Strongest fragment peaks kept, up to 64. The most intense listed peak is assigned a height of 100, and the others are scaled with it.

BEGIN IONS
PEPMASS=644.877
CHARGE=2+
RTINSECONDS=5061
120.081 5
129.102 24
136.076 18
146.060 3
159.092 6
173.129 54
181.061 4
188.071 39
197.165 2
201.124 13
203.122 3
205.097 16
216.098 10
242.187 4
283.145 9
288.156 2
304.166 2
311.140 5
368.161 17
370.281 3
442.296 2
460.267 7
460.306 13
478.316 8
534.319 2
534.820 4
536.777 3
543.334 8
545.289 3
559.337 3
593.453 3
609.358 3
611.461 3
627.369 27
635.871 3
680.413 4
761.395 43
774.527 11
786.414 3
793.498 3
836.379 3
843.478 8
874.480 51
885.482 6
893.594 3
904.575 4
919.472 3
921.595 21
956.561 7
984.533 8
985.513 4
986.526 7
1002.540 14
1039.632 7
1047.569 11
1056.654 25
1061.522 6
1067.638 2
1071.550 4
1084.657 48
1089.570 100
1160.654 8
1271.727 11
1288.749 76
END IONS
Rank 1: KLKKIYFYW
Confidence: near certain
Matched intensity: 32%
Bonds covered: 7 of 8
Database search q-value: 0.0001
Observed mass: 1287.739 Da
Stretches of unproven order: K4-I5
Ions assigned: y1 205.097, y2 368.161, y6 919.472, y7 1047.569, y8 1160.654, b2 242.187, b3 370.281, b5 611.461, b6 774.527, b7 921.595, b8 1084.657, b5-H2O 593.453, b7-NH3 904.575, b8-NH3 1067.638, b8-NH3^2 534.319, a7 893.594, prec-H2O^2 635.871, prec 1288.749, imm. F 120.081, imm. Y 136.076, imm. W 159.092
Apparently also in the isolation window: TVSQLDSVRVW, 2+, precursor 645.35. Ions: b2 201.124, b3 288.156, y2 304.166, y3 460.267, y4 559.337, y6 761.395, y7 874.480, b9 986.526, y8 1002.540, y9 1089.570

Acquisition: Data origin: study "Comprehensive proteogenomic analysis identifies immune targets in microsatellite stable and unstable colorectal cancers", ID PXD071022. Origin (species): Homo sapiens. Take into account that no protease digestion was applied to these peptides. Acquisition instrument: Orbitrap Ascend.